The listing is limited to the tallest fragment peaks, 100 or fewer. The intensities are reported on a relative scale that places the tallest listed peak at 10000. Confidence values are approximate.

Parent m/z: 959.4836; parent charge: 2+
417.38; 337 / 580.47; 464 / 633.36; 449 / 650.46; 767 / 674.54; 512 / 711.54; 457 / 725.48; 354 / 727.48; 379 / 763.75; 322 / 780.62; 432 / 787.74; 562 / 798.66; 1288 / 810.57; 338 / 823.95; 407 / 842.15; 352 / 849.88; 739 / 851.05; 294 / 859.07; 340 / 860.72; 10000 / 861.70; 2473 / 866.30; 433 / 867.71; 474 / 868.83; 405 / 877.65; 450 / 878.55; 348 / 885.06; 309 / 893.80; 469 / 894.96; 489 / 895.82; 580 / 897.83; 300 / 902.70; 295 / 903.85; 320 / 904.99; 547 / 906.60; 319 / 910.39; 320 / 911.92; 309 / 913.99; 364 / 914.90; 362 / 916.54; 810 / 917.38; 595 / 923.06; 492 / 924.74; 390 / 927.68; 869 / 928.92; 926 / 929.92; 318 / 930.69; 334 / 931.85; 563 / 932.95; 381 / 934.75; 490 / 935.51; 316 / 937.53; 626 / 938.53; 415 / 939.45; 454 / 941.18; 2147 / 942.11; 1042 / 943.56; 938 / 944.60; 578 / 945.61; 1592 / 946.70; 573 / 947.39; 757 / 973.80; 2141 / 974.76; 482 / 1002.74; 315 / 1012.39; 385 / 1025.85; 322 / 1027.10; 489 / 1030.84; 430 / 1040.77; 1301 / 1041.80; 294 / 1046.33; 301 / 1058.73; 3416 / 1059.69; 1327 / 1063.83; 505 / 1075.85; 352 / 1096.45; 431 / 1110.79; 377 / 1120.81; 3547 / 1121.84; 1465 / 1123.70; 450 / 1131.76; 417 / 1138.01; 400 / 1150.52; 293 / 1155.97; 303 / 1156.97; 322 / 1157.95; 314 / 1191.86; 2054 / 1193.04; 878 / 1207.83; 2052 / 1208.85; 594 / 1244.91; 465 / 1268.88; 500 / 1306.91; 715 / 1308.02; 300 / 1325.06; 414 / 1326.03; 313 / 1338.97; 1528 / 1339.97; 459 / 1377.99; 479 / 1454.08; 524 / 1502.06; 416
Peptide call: YGPFDFAFIPIGAYSPR, almost certain
Chemical formula: C95H128N20O23
Theoretical neutral mass: 1916.9461 Da
Mass error: +3.4 ppm
Bonds covered: 7 of 16
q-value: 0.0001
Peak assignments: {"b(5)": 580.47, "y(6)": 650.46, "b(6)": 727.48, "y(7)": 763.75, "b(7)-H2O": 780.62, "b(7)": 798.66, "y(8)": 860.72, "y(8) iso1": 861.70, "b(8)-H2O": 927.68, "b(8)": 945.61, "b(8) iso1": 946.70, "y(9)": 973.80, "y(9) iso1": 974.76, "b(9)-H2O": 1040.77, "b(9)-H2O iso1": 1041.80, "b(9)": 1058.73, "b(9) iso1": 1059.69, "y(10)": 1120.81, "y(10) iso1": 1121.84, "y(11)": 1191.86, "y(11) iso1": 1193.04, "b(11)": 1268.88, "y(12)": 1338.97, "y(12) iso1": 1339.97}

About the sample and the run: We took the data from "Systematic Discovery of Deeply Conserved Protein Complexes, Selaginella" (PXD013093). Sample origin: Selaginella moellendorffii. The digesting enzyme was trypsin. For these measurements the instrument was Orbitrap Fusion Lumos. Low-resolution MS/MS; allow 0.5 m/z on fragment masses.